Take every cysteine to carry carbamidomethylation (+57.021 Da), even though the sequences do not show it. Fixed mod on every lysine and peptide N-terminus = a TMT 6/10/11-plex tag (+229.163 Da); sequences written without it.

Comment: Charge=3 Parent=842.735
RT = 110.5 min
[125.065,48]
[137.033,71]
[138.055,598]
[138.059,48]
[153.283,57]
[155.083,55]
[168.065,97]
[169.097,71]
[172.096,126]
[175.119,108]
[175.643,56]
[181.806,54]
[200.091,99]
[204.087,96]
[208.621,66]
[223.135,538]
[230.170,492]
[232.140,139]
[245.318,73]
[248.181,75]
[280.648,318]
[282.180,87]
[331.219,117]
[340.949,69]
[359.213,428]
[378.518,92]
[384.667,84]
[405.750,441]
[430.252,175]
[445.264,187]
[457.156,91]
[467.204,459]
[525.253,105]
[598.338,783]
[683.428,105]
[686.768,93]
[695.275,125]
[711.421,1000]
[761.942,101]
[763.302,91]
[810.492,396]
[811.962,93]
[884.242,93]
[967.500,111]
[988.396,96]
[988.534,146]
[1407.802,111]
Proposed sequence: EAPALVAAGGAPEDDEEDDGRGR
ID confidence: 99%
Modifications: only the fixed ones | Chemical formula: C100[13C]4H165N30[15N]O42 | Share of listed intensity explained: 64% | Backbone bonds with an ion: 11 of 22 | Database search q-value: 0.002 | From protein: Protein DENND6A (DENND6A, Q8IWF6) | Protein positions: 28-50 | Protein's organism: Homo sapiens | Measured neutral mass: 2525.183 Da
Fragment matches: 711.421 -> b5, 598.338 -> b4, 223.135 -> y4²⁺, 230.170 -> cleaved tag, 467.204 -> y8²⁺, 359.213 -> b1, 810.492 -> b6, 280.648 -> y5²⁺, 445.264 -> y4, 430.252 -> b2, 232.140 -> y2, 695.275 -> y12²⁺, 331.219 -> a1, 175.119 -> y1, 683.428 -> a5, 686.768 -> y12-NH3²⁺, 457.156 -> int. PEDD, 282.180 -> int. PAL, 169.097 -> int. AP

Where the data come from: Source organism: Homo sapiens. The sample: material: lung tissue; clinical group: never-smoker lung adenocarcinoma without EGFR or ALK alteration; extract: tryptic peptides, high-pH reversed-phase fraction, global proteome; fraction: 4. Digestion was done with trypsin. For these measurements the instrument was Q Exactive and fragmentation was done by HCD.